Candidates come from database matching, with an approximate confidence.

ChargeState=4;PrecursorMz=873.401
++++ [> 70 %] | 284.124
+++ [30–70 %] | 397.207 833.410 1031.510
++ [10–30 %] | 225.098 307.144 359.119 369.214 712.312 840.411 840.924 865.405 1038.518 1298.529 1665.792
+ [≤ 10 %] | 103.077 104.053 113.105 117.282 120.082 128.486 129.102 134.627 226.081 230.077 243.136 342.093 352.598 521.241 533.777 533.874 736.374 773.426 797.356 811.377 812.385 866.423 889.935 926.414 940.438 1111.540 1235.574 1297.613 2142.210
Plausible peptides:
1) SHC[Carbamidomethyl]IAE[Methyl]VENDEMPADLPSLAADFVESKDVC[Carbamidomethyl]K, probability 0.35
Measured neutral mass: 3489.575 Da
Labelled peaks: 104.053 is Imm-M | 120.082 is Imm-F | 129.102 is y1-18 | 225.098 is b2 | 284.124 is internal PAD | 307.144 is y2 | 359.119 is internal END | 369.214 is internal PSLA | 397.207 is internal PADL | 521.241 is y4 | 712.312 is b6 | 736.374 is y6 | 811.377 is b7 | 833.410 is y15(2+) | 865.405 is y7 | 940.438 is b8 | 1031.510 is y19(2+) | 1111.540 is y9 | 1297.613 is y11 | 1298.529 is b11 | 1665.792 is y15

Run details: The sample was obtained from Homo sapiens. The sample: run type: fraction series; material: kidney cortex biopsy, pooled; fraction: gel slice 11. Proteolysis: trypsin. Which instrument? Q Exactive HF.